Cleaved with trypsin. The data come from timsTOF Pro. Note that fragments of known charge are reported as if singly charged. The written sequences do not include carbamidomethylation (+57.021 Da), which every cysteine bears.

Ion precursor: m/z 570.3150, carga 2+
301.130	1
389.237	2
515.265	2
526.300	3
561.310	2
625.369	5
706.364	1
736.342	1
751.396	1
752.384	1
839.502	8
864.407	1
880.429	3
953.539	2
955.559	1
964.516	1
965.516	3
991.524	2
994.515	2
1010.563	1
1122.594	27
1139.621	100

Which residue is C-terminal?
Lysine (K)

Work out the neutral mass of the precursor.
Computed: 1138.615 Da. Method: (m/z − 1.00728) × 2.

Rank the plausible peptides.
  WNK(+86.04)VHELK (0.90)

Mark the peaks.
* 301.130 = b2
* 389.237 = y3
* 515.265 = b3
* 526.300 = y4
* 561.310 = precursor-H2O++
* 625.369 = y5
* 751.396 = b5
* 839.502 = y6
* 880.429 = b6
* 953.539 = y7
* 1139.621 = precursor

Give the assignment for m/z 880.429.
m/z 880.429 corresponds to b6, i.e. the first 6 residues (WNKVHE), charge 1+.

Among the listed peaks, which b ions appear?
b2, b3, b5 and b6.